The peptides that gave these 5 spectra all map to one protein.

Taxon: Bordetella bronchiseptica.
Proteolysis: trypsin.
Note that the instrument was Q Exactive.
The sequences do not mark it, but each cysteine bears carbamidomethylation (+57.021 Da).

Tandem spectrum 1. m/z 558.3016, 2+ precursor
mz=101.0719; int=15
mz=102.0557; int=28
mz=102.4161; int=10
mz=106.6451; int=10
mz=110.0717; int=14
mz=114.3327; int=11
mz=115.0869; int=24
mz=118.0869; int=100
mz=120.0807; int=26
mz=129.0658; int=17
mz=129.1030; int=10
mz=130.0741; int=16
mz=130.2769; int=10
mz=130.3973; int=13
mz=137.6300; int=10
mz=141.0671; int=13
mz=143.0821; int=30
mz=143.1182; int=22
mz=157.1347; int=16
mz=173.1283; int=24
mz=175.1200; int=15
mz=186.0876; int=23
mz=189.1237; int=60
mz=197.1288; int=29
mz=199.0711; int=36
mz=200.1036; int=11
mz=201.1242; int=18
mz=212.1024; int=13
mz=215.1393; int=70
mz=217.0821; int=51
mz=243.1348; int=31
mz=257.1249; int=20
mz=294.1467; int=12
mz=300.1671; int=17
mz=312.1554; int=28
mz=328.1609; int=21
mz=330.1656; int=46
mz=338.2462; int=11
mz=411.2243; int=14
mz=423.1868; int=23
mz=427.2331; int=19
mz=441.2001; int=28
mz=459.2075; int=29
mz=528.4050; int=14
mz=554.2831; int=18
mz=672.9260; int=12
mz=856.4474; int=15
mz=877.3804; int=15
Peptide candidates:
1. EISEIVGGAAAV: very strong
Peak annotations: internal GA-CO at 101.0719, a1 at 102.0557, internal AA-CO at 115.0869, y1 at 118.0869, internal GA at 129.0658, internal AA at 143.0821, internal IS-CO at 173.1283, internal GGA at 186.0876, y2 at 189.1237, internal SE-H2O at 199.0711, internal GAA at 200.1036, internal IS at 201.1242, a2 at 215.1393, internal SE at 217.0821, b2 at 243.1348, internal GGAA at 257.1249, b3-H2O at 312.1554, b3 at 330.1656, b4-H2O at 441.2001, b4 at 459.2075, b5-H2O at 554.2831, b9 at 856.4474

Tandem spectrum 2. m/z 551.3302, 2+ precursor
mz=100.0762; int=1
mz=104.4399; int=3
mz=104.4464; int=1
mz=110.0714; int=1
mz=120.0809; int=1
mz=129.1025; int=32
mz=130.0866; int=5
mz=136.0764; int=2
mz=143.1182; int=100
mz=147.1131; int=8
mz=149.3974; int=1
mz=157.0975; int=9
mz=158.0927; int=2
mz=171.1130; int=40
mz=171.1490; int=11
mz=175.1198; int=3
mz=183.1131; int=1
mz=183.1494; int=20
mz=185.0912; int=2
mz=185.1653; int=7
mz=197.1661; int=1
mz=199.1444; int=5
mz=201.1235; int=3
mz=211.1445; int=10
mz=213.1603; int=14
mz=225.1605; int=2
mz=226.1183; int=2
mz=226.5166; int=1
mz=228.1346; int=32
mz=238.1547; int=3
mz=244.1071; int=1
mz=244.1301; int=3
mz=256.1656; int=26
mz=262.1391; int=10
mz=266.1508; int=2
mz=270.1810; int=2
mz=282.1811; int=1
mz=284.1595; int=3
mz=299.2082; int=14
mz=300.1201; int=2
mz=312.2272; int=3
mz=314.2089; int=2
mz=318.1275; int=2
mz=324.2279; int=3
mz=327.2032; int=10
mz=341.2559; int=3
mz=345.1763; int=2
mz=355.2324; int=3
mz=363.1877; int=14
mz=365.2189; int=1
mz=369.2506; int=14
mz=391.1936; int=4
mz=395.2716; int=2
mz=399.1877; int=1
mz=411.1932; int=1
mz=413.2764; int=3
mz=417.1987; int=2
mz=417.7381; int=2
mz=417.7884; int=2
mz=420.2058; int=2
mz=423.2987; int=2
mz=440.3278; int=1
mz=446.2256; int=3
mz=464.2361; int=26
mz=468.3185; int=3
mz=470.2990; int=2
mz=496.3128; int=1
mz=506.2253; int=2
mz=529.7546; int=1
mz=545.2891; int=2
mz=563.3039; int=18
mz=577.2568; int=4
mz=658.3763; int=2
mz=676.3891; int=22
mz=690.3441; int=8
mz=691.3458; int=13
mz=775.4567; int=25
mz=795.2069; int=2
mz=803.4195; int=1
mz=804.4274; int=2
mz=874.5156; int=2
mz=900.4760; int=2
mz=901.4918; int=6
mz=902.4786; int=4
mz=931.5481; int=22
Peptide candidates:
1. AVGVVLVTTDK: very strong
Peak annotations: y1-H2O at 129.1025, y1-NH3 at 130.0866, a2 at 143.1182, y1 at 147.1131, internal VG at 157.0975, b2 at 171.1130, internal VT-H2O at 183.1131, internal VL-CO at 185.1653, internal VT at 201.1235, internal VL at 213.1603, b3 at 228.1346, y2-H2O at 244.1301, internal VGV at 256.1656, y2 at 262.1391, a4 at 299.2082, internal TTD-H2O at 300.1201, internal VVL at 312.2272, internal LVT at 314.2089, internal TTD at 318.1275, b4 at 327.2032, y3-H2O at 345.1763, internal VGVV at 355.2324, y3 at 363.1877, internal GVVL at 369.2506, internal VLVT at 413.2764, internal VTTD at 417.1987, y4-H2O at 446.2256, y4 at 464.2361, y5-H2O at 545.2891, y5 at 563.3039, y6-H2O at 658.3763, y6 at 676.3891, y7 at 775.4567, y9 at 931.5481
Probable co-eluting peptide: VVPILADESR (2+, m/z 549.81): y1 at 175.1198, b2 at 199.1444, y3 at 391.1936, y5 at 577.2568, y6 at 690.3441, y8 at 900.4760

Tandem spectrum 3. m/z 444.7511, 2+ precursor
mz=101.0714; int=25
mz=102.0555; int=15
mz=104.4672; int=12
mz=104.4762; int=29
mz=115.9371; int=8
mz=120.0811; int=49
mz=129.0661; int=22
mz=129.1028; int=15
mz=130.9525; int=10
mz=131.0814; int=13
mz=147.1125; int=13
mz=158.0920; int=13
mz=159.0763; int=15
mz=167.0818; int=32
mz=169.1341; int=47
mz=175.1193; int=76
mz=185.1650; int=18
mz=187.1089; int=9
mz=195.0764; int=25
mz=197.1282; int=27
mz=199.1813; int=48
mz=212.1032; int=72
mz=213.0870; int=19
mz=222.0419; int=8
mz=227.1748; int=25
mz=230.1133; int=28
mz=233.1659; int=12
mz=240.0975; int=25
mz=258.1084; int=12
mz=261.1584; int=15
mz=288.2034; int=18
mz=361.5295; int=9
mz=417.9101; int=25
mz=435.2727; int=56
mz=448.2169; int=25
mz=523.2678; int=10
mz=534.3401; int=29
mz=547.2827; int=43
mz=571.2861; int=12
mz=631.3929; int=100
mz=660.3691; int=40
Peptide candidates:
1. QEPVFLR: very strong
Peak annotations: a1 at 101.0714, Imm-E at 102.0555, Imm-F at 120.0811, y1-NH3 at 158.0920, y1 at 175.1193, a2 at 230.1133, b2-H2O at 240.0975, b2 at 258.1084, y2 at 288.2034, y3 at 435.2727, y4 at 534.3401, y5 at 631.3929

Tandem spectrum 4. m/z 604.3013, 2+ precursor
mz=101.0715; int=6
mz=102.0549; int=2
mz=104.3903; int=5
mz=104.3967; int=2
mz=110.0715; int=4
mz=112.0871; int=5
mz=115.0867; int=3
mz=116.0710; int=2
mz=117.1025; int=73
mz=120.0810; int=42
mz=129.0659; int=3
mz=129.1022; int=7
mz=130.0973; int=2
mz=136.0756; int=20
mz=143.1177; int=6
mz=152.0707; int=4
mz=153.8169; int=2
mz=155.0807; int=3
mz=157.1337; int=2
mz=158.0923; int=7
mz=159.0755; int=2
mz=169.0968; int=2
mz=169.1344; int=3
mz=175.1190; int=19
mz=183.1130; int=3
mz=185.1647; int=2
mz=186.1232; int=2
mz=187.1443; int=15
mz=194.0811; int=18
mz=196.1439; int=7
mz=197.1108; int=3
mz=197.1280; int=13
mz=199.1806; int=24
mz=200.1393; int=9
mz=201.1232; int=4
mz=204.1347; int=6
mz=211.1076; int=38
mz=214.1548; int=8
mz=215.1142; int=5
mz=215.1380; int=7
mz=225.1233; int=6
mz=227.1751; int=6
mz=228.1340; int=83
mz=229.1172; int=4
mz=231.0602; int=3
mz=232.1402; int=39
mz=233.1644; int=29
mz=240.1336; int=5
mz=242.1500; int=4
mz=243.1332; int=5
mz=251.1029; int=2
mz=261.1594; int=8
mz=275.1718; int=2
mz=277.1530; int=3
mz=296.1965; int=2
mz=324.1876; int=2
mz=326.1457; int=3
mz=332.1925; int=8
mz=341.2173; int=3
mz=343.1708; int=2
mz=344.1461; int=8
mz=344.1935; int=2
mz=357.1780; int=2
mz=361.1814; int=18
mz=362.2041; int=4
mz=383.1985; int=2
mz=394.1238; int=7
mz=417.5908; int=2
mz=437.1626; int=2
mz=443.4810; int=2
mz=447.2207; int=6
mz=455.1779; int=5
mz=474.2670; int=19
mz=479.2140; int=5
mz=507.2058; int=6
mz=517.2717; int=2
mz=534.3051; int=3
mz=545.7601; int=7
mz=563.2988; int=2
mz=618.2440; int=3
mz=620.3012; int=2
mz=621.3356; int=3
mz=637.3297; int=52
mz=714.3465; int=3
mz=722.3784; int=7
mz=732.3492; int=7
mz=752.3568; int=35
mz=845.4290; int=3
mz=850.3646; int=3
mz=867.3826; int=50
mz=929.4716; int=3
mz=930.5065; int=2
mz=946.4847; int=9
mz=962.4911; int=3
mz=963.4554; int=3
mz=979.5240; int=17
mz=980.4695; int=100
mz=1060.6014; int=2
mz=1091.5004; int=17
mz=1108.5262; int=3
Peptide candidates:
1. VQLDDYLEGR: very strong
Peak annotations: Imm-Q at 101.0715, Imm-E at 102.0549, Imm-R-NH3 at 112.0871, Imm-Y at 136.0756, y1-NH3 at 158.0923, y1 at 175.1190, a2 at 200.1393, internal LD-CO at 201.1232, b2-NH3 at 211.1076, internal QL-CO at 214.1548, y2-NH3 at 215.1142, internal LE-CO at 215.1380, internal LE-H2O at 225.1233, b2 at 228.1340, internal LD at 229.1172, internal DD at 231.0602, y2 at 232.1402, internal QL at 242.1500, internal LE at 243.1332, internal YL at 277.1530, b3-NH3 at 324.1876, b3 at 341.2173, y3-H2O at 343.1708, internal LDD at 344.1461, internal QLD at 357.1780, y3 at 361.1814, internal DDY at 394.1238, y4 at 474.2670, internal LDDY at 507.2058, y9-H2O^2+ at 545.7601, y5-NH3 at 620.3012, y5 at 637.3297, y6 at 752.3568, y7-NH3 at 850.3646, y7 at 867.3826, y8 at 980.4695, y9-NH3 at 1091.5004, y9 at 1108.5262
Probable co-eluting peptide: LIGSLTSPYVR (2+, m/z 603.35): b2 at 227.1751, y4 at 534.3051, y5 at 621.3356, y6 at 722.3784, y9 at 979.5240

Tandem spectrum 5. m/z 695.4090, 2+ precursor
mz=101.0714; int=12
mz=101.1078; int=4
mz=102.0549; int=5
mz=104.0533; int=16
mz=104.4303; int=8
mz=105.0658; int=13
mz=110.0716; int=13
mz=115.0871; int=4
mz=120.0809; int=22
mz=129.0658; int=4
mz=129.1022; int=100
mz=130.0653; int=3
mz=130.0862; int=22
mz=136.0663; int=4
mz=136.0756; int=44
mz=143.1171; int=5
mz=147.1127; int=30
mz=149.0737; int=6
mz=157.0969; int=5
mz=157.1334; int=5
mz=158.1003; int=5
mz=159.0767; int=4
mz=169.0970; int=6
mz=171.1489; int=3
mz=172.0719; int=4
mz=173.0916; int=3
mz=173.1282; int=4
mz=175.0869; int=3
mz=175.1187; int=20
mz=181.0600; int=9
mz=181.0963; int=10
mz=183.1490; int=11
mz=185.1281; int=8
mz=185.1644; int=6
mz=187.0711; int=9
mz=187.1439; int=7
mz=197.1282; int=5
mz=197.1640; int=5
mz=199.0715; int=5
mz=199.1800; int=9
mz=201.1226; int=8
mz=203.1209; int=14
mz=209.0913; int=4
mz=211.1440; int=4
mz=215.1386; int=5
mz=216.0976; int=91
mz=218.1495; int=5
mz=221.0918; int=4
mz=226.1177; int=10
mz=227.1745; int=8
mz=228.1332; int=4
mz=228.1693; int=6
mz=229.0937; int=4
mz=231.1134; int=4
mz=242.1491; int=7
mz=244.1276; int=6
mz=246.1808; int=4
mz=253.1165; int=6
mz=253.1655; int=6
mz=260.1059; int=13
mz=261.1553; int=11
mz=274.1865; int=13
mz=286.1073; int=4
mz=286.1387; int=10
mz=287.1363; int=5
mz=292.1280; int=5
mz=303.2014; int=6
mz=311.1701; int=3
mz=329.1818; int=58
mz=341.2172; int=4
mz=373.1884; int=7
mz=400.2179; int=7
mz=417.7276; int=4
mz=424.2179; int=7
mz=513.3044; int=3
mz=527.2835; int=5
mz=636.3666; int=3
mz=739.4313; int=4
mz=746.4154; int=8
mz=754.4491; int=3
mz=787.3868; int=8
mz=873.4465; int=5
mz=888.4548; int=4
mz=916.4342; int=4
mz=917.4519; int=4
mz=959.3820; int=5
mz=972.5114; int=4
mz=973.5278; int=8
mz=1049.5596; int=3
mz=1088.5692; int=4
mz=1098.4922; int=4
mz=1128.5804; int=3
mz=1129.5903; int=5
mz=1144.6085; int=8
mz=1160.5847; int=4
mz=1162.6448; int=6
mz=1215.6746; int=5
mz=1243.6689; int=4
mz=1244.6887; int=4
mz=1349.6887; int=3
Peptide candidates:
1. KVIGDLQLVYNK: very strong
Peak annotations: Imm-Q at 101.0714, a1 at 101.1078, y1-H2O at 129.1022, y1-NH3 at 130.0862, Imm-Y at 136.0756, y1 at 147.1127, b2-NH3 at 211.1440, b2 at 228.1693, y2-NH3 at 244.1276, y2 at 261.1553, y3 at 424.2179, b5 at 513.3044, y5 at 636.3666, b7 at 754.4491, y9 at 1049.5596, y10 at 1162.6448, y11-NH3 at 1244.6887

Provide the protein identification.
ATP synthase gamma chain (atpG, Q7WEM8).

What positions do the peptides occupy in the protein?
AVGVVLVTTDK (75-85), VQLDDYLEGR (155-164), QEPVFLR (181-187), KVIGDLQLVYNK (270-281), EISEIVGGAAAV (290-301).

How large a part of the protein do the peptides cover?
52 of 301 amino acid residues (17%).